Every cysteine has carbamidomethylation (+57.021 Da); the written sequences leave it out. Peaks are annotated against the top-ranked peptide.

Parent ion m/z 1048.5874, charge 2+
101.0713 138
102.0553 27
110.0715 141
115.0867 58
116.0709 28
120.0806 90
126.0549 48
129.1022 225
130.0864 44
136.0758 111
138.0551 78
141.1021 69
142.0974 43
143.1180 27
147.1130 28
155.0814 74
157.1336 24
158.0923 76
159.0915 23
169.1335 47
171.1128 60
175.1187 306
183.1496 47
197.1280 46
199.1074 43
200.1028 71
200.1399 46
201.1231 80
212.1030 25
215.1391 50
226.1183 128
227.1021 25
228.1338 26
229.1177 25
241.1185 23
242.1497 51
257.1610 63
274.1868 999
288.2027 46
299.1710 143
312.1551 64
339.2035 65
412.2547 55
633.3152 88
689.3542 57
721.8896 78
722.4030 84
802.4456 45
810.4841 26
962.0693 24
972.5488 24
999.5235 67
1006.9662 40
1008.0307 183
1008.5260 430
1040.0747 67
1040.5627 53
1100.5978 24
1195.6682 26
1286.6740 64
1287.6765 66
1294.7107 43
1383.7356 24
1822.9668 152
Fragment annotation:
- 175.1187: y1 +R
- 274.1868: y2 +V
- 689.3542: y6
- 802.4456: y7 +L
- 972.5488: y9 +AV
- 1100.5978: y10 +Q
- 1286.6740: y11 +W
- 721.8896: y12²⁺ +R
- 171.1128: b2 +VA
- 299.1710: b3 +Q
- 412.2547: b4 +L
- 810.4841: b7 +LER
- 1195.6682: b10 +WQA
- 1294.7107: b11 +V
- 1822.9668: b16
- 158.0923: y1-NH3
- 257.1610: y2-NH3
- 143.1180: a2
- 1040.0747: precursor-NH3²⁺
- 200.1028: internal-AQ
- 242.1497: internal-QL
- 101.0713: Q immonium
- 102.0553: E immonium
- 159.0915: W immonium
- 1287.6765: y11 isotope
Assignment: VAQLLERWQAVLAQTDVR, probability 0.99
Source protein: Plectin (PLEC, Q15149)
Taxon: Homo sapiens
Observed mass: 2095.160 Da
Stretches of unproven order: V1-A2, L5-E6, A13-D16

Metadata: The origin of the sample is Homo sapiens. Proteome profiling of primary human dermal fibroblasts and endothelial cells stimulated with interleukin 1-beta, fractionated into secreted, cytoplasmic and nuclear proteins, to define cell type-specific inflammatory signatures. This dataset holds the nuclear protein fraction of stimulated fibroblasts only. Sample details: material: fibroblast cells; treatment: interleukin 1-beta; extract: nuclear protein fraction; method: data-dependent LC-MS/MS, Q Exactive, label-free. Protease for the digest: trypsin. The peptide ions were fragmented by HCD.